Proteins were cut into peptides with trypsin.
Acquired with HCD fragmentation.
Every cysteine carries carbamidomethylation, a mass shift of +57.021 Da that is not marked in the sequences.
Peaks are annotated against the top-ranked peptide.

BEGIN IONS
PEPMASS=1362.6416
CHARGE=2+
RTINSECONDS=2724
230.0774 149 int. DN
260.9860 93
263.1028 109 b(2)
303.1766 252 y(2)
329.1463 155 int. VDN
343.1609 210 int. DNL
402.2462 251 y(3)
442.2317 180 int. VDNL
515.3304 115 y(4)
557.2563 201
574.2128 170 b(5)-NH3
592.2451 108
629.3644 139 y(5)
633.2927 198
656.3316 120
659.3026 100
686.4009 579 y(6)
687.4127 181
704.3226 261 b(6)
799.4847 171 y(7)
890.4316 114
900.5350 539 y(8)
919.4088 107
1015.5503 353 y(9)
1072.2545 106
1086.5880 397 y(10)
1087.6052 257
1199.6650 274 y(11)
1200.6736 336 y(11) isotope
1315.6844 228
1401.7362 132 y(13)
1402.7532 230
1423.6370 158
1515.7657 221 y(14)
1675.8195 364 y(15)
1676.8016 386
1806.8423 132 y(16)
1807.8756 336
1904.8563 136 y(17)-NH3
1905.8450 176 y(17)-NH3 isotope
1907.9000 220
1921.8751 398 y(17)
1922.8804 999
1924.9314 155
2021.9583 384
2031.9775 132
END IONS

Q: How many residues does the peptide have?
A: 24 residues long.

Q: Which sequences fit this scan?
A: FDVDNLVDMCNSDLADTIGNLVQR
Match probability: 99%

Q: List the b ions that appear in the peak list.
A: b2 and b6.

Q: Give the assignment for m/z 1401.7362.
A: The ion at m/z 1401.7362 is y(13), corresponding to the last 13 residues (SDLADTIGNLVQR), charge 1+.

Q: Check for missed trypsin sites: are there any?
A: None were missed.

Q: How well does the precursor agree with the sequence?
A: The calculated m/z comes out at 1362.6338, for an error of +5.7 ppm.